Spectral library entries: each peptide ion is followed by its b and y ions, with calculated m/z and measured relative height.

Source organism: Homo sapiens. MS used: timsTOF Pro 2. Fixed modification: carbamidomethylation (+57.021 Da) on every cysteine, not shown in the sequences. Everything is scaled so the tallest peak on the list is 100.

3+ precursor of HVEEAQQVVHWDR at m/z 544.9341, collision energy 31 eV
237.135 <37> b2,
283.632 <32> b5(2+),
290.146 <28> y2,
307.146 <31> y4(2+),
347.661 <50> b6(2+),
411.691 <37> b7(2+),
461.225 <42> b8(2+),
470.243 <88> y7(2+),
476.225 <35> y3,
495.220 <39> b4,
534.273 <29> y8(2+),
566.257 <45> b5,
569.791 <38> y9(2+),
579.289 <33> b10(2+),
613.284 <100> y4,
694.315 <39> b6,
698.834 <81> y11(2+),
712.353 <71> y5,
748.368 <34> y12(2+),
811.421 <16> y6,
822.374 <36> b7,
921.442 <36> b8,
939.480 <15> y7,
1020.511 <24> b9,
1067.538 <14> y8,
1138.575 <23> y9,
1267.618 <14> y10

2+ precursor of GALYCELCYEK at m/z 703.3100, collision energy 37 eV
242.150 <52> b3,
276.155 <49> y2,
405.213 <6> b4,
439.219 <51> y3,
599.249 <22> y4,
694.286 <40> b6,
712.333 <32> y5,
841.376 <54> y6,
967.401 <38> b8,
1001.407 <100> y7,
1164.470 <43> y8,
1259.507 <7> b10,
1277.554 <29> y9

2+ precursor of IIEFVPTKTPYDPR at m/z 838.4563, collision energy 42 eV
272.172 <71> y2,
356.218 <100> b3,
503.286 <30> b4,
602.355 <26> b5,
647.315 <37> y5,
748.362 <47> y6,
928.550 <16> b8,
1029.598 <81> b9,
1074.558 <70> y9,
1173.626 <39> y10,
1404.741 <17> b12

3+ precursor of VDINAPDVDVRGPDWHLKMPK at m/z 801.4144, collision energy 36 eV
328.187 <57> b3,
375.206 <33> y3,
377.226 <73> y6(2+),
442.230 <8> b4,
470.265 <64> y7(2+),
503.301 <67> y4,
513.267 <100> b5,
616.385 <45> y5,
725.346 <45> b7,
732.360 <59> b14(2+),
732.401 <44> y12(2+),
789.914 <45> y13(2+),
824.415 <32> b8,
839.448 <32> y14(2+),
896.962 <50> y15(2+),
945.488 <97> y16(2+),
981.007 <58> y17(2+),
1038.028 <47> y18(2+),
1038.510 <59> b10,
1080.039 <71> b19(2+),
1094.570 <66> y19(2+),
1152.084 <41> y20(2+),
1208.625 <15> y10,
1649.792 <52> b15

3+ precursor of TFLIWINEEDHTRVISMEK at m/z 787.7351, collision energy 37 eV
249.123 <64> b2,
362.207 <44> b3,
407.196 <21> y3,
475.292 <52> b4,
494.228 <12> y4,
607.312 <14> y5,
608.311 <14> y10(2+),
661.371 <29> b5,
672.832 <26> y11(2+),
737.354 <33> y12(2+),
794.375 <21> y13(2+),
850.917 <34> y14(2+),
934.489 <3> b15(2+),
943.957 <100> y15(2+),
963.529 <15> y8,
1000.499 <44> y16(2+),
1057.041 <44> y17(2+),
1108.046 <13> b18(2+)

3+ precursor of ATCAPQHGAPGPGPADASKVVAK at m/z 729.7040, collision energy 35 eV
333.123 <25> b3,
404.160 <42> b4,
409.243 <65> y8(2+),
416.287 <40> y4,
493.287 <48> y10(2+),
524.735 <69> b11(2+),
544.382 <34> y5,
570.325 <43> y12(2+),
598.835 <88> y13(2+),
631.414 <32> y6,
647.362 <61> y14(2+),
702.451 <30> y7,
743.331 <47> b16(2+),
766.330 <21> b7,
779.920 <40> y17(2+),
817.478 <33> y8,
823.352 <5> b8,
843.950 <48> y18(2+),
886.413 <28> b19(2+),
888.515 <38> y9,
892.476 <100> y19(2+),
894.389 <34> b9,
927.995 <28> y20(2+),
935.947 <30> b20(2+),
985.481 <32> b21(2+),
985.568 <47> y10,
991.441 <29> b10,
1008.010 <64> y21(2+),
1042.589 <22> y11,
1048.463 <9> b11,
1058.534 <28> y22(2+),
1139.642 <21> y12,
1202.537 <12> b13

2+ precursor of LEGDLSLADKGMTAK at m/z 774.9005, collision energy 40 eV
415.182 <100> b4,
507.260 <57> y5,
528.266 <46> b5,
615.298 <60> b6,
635.354 <54> y6,
728.383 <65> b7,
750.381 <53> y7,
934.503 <83> y9,
1021.535 <61> y10,
1134.619 <83> y11

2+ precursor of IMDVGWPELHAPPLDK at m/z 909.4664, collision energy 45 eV
262.140 <53> y2,
360.159 <81> b3,
472.277 <63> y4,
516.249 <70> b5,
569.329 <100> y5,
640.366 <39> y6,
702.328 <57> b6,
777.425 <59> y7,
928.423 <53> b8,
1019.552 <42> y9,
1041.507 <27> b9,
1116.605 <37> y10,
1178.566 <23> b10,
1249.603 <77> b11,
1302.684 <8> y11,
1359.706 <50> y12,
1458.774 <55> y13

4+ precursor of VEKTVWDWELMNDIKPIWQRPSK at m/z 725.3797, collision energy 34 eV
357.213 <30> b3,
372.208 <93> b6(2+),
506.290 <37> y8(2+),
522.761 <46> b8(2+),
557.329 <37> b5,
587.282 <30> b9(2+),
615.357 <46> y5,
626.880 <22> y10(2+),
741.415 <100> y12(2+),
743.409 <35> b6,
801.437 <33> y6,
806.935 <54> y13(2+),
858.436 <31> b7,
863.477 <35> y14(2+),
927.998 <86> y15(2+),
1011.573 <46> y8,
1021.038 <36> y16(2+),
1044.515 <36> b8,
1078.552 <28> y17(2+),
1173.557 <37> b9,
1252.752 <20> y10,
1481.822 <15> y12

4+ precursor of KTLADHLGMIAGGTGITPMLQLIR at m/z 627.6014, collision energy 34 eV
435.765 <100> y7(2+),
576.316 <20> b11(2+),
604.826 <55> b12(2+),
642.430 <95> y5,
666.357 <79> b6,
712.372 <42> b15(2+),
770.948 <8> y15(2+),
773.470 <66> y6,
870.523 <66> y7,
967.503 <44> b9,
971.571 <46> y8,
1047.564 <43> y20(2+),
1080.587 <50> b10,
1084.655 <36> y9,
1141.676 <17> y10,
1151.624 <9> b11

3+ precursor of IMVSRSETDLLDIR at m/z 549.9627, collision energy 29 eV
288.203 <69> y2,
315.203 <83> y5(2+),
403.230 <75> y3,
516.314 <48> y4,
629.398 <72> y5,
652.844 <63> y11(2+),
702.378 <100> y12(2+),
744.425 <69> y6,
767.898 <89> y13(2+),
803.408 <34> b7,
845.473 <69> y7,
974.515 <42> y8,
1019.483 <64> b9,
1132.567 <42> b10